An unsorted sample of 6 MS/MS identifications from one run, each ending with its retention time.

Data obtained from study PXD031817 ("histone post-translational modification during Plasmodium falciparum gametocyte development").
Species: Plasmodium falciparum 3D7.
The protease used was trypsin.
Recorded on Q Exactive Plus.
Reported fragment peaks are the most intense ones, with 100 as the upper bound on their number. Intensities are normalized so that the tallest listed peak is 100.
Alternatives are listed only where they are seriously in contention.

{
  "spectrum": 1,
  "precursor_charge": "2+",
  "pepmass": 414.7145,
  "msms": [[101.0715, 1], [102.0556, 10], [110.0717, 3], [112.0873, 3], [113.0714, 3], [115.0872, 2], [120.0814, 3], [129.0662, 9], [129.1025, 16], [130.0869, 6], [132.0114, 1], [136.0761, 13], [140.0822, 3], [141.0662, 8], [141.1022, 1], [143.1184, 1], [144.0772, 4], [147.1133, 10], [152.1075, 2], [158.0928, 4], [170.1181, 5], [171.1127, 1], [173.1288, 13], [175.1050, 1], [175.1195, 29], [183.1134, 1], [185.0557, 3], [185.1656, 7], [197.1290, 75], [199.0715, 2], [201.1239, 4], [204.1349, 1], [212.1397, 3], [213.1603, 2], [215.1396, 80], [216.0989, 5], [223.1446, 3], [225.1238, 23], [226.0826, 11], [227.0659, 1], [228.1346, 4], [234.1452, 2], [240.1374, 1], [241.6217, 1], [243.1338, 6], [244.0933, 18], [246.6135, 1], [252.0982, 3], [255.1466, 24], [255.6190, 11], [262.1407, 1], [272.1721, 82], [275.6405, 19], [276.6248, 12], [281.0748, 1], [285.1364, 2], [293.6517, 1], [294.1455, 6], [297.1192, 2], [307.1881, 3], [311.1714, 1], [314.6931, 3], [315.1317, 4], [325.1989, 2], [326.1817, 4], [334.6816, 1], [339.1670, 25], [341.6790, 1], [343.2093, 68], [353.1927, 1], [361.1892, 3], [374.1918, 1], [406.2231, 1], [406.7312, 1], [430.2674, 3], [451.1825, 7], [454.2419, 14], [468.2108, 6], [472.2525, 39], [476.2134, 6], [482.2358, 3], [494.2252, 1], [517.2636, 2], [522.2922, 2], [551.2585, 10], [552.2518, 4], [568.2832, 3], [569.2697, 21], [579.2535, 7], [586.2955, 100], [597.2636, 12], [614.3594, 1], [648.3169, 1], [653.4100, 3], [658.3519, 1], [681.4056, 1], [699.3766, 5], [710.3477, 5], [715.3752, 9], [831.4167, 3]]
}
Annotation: 102.0556 a1+, 112.0873 imm(R-NH3), 158.0928 y1-NH3+, 175.1195 y1+, 215.1396 a2+, 216.0989 NE-CO internal, 225.1238 b2-H2O+, 226.0826 NE-H2O internal, 228.1346 LN internal, 243.1338 b2+, 244.0933 NE internal, 255.1466 y2-NH3+, 272.1721 y2+, 285.1364 y5-NH3++, 293.6517 y5++, 297.1192 NEA-H2O internal, 315.1317 NEA internal, 325.1989 y3-H2O+, 326.1817 y3-NH3+, 339.1670 b3-H2O+, 341.6790 y6-NH3++, 343.2093 y3+, 454.2419 y4-H2O+, 468.2108 b4-H2O+, 472.2525 y4+, 568.2832 y5-H2O+, 569.2697 y5-NH3+, 586.2955 y5+, 699.3766 y6+
Possible peptides:
* ELNEAPR (confidence 99%)
RT (min): 8.1

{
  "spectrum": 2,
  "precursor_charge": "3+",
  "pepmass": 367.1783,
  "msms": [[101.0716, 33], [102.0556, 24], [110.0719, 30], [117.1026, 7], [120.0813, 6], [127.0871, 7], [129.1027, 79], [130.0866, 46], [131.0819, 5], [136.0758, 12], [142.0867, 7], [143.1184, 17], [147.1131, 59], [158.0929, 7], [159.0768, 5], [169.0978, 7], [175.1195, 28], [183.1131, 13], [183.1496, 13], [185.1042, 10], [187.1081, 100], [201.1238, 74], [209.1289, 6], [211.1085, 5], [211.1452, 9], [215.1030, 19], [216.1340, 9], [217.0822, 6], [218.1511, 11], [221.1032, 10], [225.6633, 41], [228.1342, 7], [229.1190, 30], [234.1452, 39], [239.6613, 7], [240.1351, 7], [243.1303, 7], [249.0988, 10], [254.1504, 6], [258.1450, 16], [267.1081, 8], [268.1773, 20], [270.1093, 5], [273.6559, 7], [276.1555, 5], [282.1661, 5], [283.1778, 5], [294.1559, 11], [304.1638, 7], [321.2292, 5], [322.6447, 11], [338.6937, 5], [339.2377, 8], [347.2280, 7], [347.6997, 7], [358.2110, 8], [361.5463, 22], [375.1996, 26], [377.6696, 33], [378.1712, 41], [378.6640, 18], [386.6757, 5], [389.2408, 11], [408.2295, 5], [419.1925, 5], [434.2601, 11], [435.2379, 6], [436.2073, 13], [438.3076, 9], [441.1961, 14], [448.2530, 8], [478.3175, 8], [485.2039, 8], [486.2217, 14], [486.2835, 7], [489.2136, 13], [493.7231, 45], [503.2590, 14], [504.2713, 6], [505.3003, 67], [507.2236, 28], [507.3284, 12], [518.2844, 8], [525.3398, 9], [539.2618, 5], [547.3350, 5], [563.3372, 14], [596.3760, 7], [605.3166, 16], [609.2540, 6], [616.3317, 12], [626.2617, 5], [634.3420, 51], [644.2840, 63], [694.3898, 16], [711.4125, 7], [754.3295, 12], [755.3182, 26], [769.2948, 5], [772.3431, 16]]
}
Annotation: 101.0716 imm(Q), 102.0556 imm(E), 110.0719 imm(H), 129.1027 y1-H2O+, 130.0866 y1-NH3+, 147.1131 y1+, 201.1238 a2+, 211.1085 b2-H2O+, 218.1511 y2+, 229.1190 b2+, 322.6447 y5++, 377.6696 y6-H2O++, 386.6757 y6++, 436.2073 y7++, 489.2136 y4-H2O+, 493.7231 y8++, 507.2236 y4+, 644.2840 y5+, 754.3295 y6-H2O+, 755.3182 y6-NH3+, 772.3431 y6+
Possible peptides:
* IDVQHEC(cam)AK (confidence 99%)
RT (min): 7.6

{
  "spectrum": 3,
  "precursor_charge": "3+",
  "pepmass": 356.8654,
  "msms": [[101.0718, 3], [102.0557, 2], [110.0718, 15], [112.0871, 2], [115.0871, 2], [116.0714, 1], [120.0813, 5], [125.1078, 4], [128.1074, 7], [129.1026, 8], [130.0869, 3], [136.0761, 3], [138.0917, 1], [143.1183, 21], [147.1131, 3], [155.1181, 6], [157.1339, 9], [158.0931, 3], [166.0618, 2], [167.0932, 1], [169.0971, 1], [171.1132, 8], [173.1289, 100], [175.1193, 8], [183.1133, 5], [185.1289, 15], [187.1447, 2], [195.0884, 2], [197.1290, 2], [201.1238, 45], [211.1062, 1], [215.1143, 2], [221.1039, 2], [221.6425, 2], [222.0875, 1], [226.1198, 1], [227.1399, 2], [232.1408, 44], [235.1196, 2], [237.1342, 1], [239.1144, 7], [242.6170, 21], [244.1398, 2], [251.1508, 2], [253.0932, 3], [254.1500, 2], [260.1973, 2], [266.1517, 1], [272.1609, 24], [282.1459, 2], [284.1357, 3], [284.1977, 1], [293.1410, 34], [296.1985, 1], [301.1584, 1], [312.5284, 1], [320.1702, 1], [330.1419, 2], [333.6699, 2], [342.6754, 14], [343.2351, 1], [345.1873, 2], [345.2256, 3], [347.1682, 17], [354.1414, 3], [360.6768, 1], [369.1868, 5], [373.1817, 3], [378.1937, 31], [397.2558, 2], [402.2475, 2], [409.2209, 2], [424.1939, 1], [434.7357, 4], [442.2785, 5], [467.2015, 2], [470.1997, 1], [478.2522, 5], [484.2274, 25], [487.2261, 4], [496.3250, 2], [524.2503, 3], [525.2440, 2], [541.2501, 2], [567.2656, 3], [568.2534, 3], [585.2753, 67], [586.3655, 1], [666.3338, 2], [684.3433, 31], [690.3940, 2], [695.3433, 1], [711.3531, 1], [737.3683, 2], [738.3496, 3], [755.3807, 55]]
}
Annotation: 110.0718 imm(H), 112.0871 imm(R-NH3), 143.1183 AV-CO internal, 157.1339 IA-CO internal, 158.0931 y1-NH3+, 171.1132 AV internal, 173.1289 a2+, 175.1193 y1+, 183.1133 b2-H2O+, 185.1289 IA internal, 201.1238 b2+, 215.1143 y2-NH3+, 221.1039 TH-H2O internal, 232.1408 y2+, 239.1144 TH internal, 242.6170 y4++, 253.0932 HD internal, 254.1500 SIA-H2O internal, 272.1609 SIA internal, 284.1357 y5-H2O++, 284.1977 IAV internal, 293.1410 y5++, 296.1985 b3-H2O+, 330.1419 y3-NH3+, 333.6699 y6-H2O++, 342.6754 y6++, 347.1682 y3+, 354.1414 THD internal, 369.1868 y7-H2O++, 378.1937 y7++, 409.2209 AVTH internal, 434.7357 y8++, 467.2015 y4-NH3+, 478.2522 y9++, 484.2274 y4+, 567.2656 y5-H2O+, 568.2534 y5-NH3+, 585.2753 y5+, 666.3338 y6-H2O+, 684.3433 y6+, 737.3683 y7-H2O+, 738.3496 y7-NH3+, 755.3807 y7+
Possible peptides:
* LSIAVTHDGR (confidence 99%)
RT (min): 12.2

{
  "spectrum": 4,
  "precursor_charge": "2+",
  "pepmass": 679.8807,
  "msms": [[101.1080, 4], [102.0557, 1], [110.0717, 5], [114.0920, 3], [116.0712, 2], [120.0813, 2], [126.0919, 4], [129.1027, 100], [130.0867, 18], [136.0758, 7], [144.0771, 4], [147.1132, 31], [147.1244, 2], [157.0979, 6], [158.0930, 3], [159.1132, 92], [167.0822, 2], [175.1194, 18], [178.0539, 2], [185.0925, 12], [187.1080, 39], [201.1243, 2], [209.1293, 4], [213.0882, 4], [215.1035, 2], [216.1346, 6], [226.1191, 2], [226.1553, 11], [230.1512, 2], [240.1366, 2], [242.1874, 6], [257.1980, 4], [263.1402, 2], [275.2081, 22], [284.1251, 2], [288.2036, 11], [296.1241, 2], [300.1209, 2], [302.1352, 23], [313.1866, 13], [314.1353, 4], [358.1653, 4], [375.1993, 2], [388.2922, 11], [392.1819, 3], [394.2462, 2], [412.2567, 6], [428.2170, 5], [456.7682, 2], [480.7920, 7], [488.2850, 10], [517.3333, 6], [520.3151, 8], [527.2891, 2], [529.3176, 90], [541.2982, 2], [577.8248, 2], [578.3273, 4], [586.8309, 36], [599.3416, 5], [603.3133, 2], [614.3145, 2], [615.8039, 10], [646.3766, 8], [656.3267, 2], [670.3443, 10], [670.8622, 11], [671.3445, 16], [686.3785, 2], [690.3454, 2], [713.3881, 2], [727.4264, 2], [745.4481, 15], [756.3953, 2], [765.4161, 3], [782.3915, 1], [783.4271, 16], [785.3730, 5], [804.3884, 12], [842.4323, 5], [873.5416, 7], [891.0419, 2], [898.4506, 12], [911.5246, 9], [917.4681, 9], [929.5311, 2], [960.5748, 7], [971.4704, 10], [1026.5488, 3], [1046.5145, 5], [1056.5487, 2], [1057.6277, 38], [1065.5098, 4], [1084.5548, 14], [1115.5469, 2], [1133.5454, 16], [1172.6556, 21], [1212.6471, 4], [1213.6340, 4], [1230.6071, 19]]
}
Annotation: 101.1080 imm(K), 102.0557 imm(E), 129.1027 y1-H2O+, 130.0867 y1-NH3+, 147.1132 y1+, 157.0979 PS-CO internal, 159.1132 a2+, 167.0822 PS-H2O internal, 185.0925 PS internal, 187.1080 b2+, 213.0882 DP internal, 215.1035 VD internal, 216.1346 SK internal, 242.1874 IK internal, 257.1980 y2-H2O+, 275.2081 y2+, 284.1251 b3-H2O+, 300.1209 DPS internal, 302.1352 b3+, 313.1866 PSK internal, 388.2922 y3+, 412.2567 PSKV internal, 428.2170 DPSK internal, 480.7920 y8++, 517.3333 y4+, 520.3151 y9-H2O++, 529.3176 y9++, 541.2982 PSKVE internal, 577.8248 y10-H2O++, 586.8309 y10++, 614.3145 b6+, 646.3766 y5+, 670.3443 PSKVEE internal, 713.3881 b7+, 745.4481 y6+, 842.4323 b8+, 873.5416 y7+, 960.5748 y8+, 971.4704 b9+, 1057.6277 y9+, 1084.5548 b10+, 1172.6556 y10+, 1212.6471 b11+
Possible peptides:
* SVDPSKVEEIKK (confidence 99%)
RT (min): 10.7

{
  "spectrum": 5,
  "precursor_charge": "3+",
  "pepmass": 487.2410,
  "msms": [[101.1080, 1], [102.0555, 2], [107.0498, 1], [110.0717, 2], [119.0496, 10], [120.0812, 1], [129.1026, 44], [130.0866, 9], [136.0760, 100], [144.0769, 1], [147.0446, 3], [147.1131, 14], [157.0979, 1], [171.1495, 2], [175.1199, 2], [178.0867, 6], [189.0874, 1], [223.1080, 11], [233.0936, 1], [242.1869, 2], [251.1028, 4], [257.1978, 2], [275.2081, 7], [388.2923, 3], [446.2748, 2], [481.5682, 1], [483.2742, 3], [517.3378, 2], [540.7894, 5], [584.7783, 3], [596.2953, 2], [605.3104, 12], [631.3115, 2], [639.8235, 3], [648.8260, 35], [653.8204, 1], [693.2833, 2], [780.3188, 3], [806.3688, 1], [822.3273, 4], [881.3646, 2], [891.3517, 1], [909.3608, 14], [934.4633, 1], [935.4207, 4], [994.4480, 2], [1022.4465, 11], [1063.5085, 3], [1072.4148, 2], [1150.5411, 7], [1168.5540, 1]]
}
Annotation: 101.1080 imm(K), 102.0555 imm(E), 129.1026 y1-H2O+, 130.0866 y1-NH3+, 136.0760 imm(Y), 147.1131 y1+, 223.1080 a2+, 233.0936 b2-H2O+, 242.1869 IK internal, 251.1028 b2+, 257.1978 y2-H2O+, 275.2081 y2+, 388.2923 y3+, 481.5682 precursor-NH3+++, 483.2742 y7++, 517.3378 y4+, 540.7894 y8++, 605.3104 y9++, 639.8235 y10-H2O++, 648.8260 y10++, 1072.4148 b8+
Possible peptides:
* YSEDRYEEIKK (confidence 99%)
RT (min): 9.2

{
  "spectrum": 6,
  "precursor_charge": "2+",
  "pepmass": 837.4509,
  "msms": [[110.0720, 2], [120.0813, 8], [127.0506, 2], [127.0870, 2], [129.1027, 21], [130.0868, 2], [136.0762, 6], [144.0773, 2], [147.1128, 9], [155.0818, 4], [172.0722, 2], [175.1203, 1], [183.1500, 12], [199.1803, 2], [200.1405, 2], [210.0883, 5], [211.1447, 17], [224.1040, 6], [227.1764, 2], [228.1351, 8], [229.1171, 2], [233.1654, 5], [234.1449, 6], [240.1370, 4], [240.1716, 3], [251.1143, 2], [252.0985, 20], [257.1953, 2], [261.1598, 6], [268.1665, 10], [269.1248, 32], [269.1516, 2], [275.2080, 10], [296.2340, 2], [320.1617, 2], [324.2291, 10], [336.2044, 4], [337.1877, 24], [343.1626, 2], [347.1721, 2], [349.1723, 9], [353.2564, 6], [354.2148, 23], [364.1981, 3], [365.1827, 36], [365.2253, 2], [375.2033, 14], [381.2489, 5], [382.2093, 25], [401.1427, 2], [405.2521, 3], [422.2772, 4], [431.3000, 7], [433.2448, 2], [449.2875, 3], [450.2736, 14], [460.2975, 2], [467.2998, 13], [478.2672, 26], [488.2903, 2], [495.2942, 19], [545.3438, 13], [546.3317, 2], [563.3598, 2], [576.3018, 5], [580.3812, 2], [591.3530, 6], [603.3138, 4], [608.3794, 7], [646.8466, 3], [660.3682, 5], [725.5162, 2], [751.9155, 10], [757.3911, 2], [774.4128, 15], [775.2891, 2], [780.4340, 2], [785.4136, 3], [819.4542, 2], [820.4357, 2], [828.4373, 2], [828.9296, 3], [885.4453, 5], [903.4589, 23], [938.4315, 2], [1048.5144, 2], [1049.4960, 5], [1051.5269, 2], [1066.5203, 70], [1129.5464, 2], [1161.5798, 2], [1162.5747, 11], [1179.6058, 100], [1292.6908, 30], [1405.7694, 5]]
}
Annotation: 127.0870 GP-CO internal, 129.1027 y1-H2O+, 130.0868 y1-NH3+, 136.0762 imm(Y), 144.0773 a2+, 147.1128 y1+, 155.0818 GP internal, 172.0722 b2+, 183.1500 PL-CO internal, 199.1803 LI-CO internal, 211.1447 PL internal, 227.1764 LI internal, 251.1143 b3-H2O+, 252.0985 b3-NH3+, 268.1665 GPL internal, 269.1248 b3+, 275.2080 y2+, 324.2291 PLI internal, 354.2148 a4+, 364.1981 b4-H2O+, 365.1827 b4-NH3+, 381.2489 GPLI internal, 382.2093 b4+, 401.1427 NDNG internal, 431.3000 y4+, 467.2998 a5+, 478.2672 b5-NH3+, 495.2942 b5+, 545.3438 y5+, 580.3812 a6+, 591.3530 b6-NH3+, 608.3794 b6+, 646.8466 y11++, 660.3682 y6+, 751.9155 y13++, 757.3911 y7-NH3+, 774.4128 y7+, 780.4340 y14++, 828.4373 precursor-H2O++, 828.9296 precursor-NH3++, 885.4453 y8-H2O+, 903.4589 y8+, 1048.5144 y9-H2O+, 1049.4960 y9-NH3+, 1066.5203 y9+, 1129.5464 b10+, 1161.5798 y10-H2O+, 1162.5747 y10-NH3+, 1179.6058 y10+, 1292.6908 y11+, 1405.7694 y12+
Possible peptides:
* NGPLIIYENDNGVKK (confidence 99%)
RT (min): 16.3